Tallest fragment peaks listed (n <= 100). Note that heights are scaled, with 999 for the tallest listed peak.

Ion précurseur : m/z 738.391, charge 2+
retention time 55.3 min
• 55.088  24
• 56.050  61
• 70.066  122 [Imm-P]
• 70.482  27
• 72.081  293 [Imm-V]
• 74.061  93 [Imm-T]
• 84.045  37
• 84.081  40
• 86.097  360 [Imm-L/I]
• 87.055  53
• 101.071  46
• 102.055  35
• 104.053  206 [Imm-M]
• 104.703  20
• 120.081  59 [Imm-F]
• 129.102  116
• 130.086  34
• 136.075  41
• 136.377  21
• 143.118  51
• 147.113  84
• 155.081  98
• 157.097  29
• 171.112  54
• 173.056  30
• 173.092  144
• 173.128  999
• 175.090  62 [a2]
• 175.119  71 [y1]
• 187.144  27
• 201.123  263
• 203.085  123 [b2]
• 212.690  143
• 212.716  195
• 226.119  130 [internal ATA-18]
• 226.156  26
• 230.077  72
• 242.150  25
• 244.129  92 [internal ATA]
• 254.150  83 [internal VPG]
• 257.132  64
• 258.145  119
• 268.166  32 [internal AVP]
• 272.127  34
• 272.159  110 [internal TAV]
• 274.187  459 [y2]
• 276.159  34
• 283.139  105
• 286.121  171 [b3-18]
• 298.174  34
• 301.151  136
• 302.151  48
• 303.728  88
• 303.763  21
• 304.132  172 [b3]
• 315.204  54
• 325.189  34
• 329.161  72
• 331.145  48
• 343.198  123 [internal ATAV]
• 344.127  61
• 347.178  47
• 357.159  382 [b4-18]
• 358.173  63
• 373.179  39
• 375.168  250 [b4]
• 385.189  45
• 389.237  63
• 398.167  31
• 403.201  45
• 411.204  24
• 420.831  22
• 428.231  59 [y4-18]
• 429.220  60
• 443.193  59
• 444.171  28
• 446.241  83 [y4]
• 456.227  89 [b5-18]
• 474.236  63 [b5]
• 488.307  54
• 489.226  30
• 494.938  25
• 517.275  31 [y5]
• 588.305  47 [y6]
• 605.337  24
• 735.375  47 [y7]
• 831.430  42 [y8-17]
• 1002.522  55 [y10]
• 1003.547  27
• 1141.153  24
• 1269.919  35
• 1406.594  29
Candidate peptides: {"MATAVPGIFAAGDVR": "very strong"}
Calculated mass: 1474.7602 Da; Explained intensity: 46%; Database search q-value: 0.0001; Protein: Thioredoxin reductase (FTRO_0013540, A0A3F3H147); Organism: Fructobacillus tropaeoli; Neutral mass: 1474.767 Da; Residues the ladder does not order: M1-A2, P6-I8, G12-D13

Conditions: The sample was taken from Fructobacillus tropaeoli. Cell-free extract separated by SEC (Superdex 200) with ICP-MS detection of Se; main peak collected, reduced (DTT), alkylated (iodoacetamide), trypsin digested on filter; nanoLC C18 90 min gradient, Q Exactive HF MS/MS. Experimental condition: strain: CRL 2034; material: cell-free extract; medium: MRSf; time: 24 h growth; extract: size-exclusion chromatography selenium peak fraction, trypsin digest. Protease: trypsin. Instrument: Q Exactive HF; fragmentation: HCD.